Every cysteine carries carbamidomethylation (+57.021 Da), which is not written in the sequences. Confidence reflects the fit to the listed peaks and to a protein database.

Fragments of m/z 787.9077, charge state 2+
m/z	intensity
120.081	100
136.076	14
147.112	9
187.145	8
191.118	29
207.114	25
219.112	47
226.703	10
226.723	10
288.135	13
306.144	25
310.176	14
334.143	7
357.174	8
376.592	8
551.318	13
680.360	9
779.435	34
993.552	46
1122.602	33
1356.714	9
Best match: FASFETIVEQLYK - confident
Mods: none; Theoretical neutral mass: 1573.8028 Da; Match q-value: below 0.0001; Order taken from the database: F1-A2, T6-I7, Q10-L11
Ions assigned: {"imm(F)": 120.081, "b2+": 219.112, "y8+": 993.552, "y6+": 779.435, "y9+": 1122.602, "a2+": 191.118, "b3+": 306.144, "imm(Y)": 136.076, "y2+": 310.176, "y4+": 551.318, "b3-H2O+": 288.135, "y1+": 147.112, "y11+": 1356.714, "y5+": 680.360, "int. VEQ": 357.174}

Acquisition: The origin of the sample is Solanum lycopersicum. Experimental condition: strain: Micro-Tom; material: stamens from 10 mm floral buds. Proteins were digested with trypsin. The spectra were recorded on Q Exactive.